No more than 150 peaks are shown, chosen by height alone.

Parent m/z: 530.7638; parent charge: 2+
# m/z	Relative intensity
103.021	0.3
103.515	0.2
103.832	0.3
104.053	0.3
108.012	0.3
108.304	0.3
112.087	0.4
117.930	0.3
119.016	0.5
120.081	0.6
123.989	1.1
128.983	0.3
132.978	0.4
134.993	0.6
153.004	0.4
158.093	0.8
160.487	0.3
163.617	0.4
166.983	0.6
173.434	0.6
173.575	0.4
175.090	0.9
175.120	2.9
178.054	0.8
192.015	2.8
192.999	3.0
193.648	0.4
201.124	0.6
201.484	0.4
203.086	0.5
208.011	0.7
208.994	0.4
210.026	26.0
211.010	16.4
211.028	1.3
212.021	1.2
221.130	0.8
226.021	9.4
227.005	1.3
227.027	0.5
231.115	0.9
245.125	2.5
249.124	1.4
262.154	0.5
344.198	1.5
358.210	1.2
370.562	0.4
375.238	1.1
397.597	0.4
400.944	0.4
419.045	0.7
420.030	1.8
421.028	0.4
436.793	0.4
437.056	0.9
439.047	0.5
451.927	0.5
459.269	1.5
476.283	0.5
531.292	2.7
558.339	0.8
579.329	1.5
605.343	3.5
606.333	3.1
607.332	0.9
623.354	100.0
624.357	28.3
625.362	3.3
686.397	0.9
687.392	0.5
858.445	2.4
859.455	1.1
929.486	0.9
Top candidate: MAGDQVANVR
How sure: 0.90
Modifications: none | Chemical formula: C42H73N15O15S | Monoisotopic mass: 1059.5131 Da | Precursor error: -0.1 ppm | Intensity explained: 5% | Backbone bonds with an ion: 6 of 9 | Source protein: Serine/threonine-protein phosphatase 2A 65 kDa regulatory subunit A beta isoform (PPP2R1B, P30154) | Precursor neutral mass: 1059.513 Da | Stretches of unproven order: G3-D4, A7-V9
Labelled peaks: 175.120 -> y1+ | 459.269 -> y4+ | 558.339 -> y5+ | 686.397 -> y6+ | 858.445 -> y8+ | 929.486 -> y9+ | 203.086 -> b2+ | 158.093 -> y1-NH3+ | 175.090 -> a2+ | 104.053 -> Imm-M | 112.087 -> Imm-R-NH3 | 859.455 -> y8+ iso1

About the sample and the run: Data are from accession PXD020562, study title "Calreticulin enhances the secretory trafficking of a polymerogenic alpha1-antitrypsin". Organism(s): Homo sapiens. Conditions of this sample: strain: Huh7.5; material: hepatoma cells; treatment: transfected with eYFP-ATZ; extract: GFP-Trap pull-down of eYFP-ATZ. The protease here was trypsin. How were the ions fragmented? By HCD.